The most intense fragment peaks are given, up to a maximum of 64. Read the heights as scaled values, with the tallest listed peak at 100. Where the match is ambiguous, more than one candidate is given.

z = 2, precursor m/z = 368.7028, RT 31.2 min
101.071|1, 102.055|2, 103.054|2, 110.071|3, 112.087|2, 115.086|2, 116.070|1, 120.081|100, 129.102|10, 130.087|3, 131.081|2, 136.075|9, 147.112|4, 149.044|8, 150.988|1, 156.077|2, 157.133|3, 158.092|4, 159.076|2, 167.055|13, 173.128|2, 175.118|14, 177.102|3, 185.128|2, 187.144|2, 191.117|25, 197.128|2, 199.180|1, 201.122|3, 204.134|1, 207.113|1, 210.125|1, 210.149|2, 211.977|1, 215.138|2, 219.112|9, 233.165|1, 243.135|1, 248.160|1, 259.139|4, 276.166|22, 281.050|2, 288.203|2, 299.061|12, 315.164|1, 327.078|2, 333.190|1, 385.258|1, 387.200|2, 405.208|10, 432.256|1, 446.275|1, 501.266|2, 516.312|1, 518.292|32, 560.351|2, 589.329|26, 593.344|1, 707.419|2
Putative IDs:
  FADKAGK (confidence 80%)
  something else (confidence 20%)
Precursor neutral mass: 735.391 Da
Assignments: 120.081 = immonium F | 129.102 = y1-H2O | 130.087 = y1-NH3 | 147.112 = y1 | 191.117 = a2 | 204.134 = y2 | 219.112 = b2 | 315.164 = internal-ADK | 501.266 = y5-NH3 | 518.292 = y5 | 589.329 = y6

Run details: Protease for the digest: trypsin. The measurements were made on Q Exactive HF.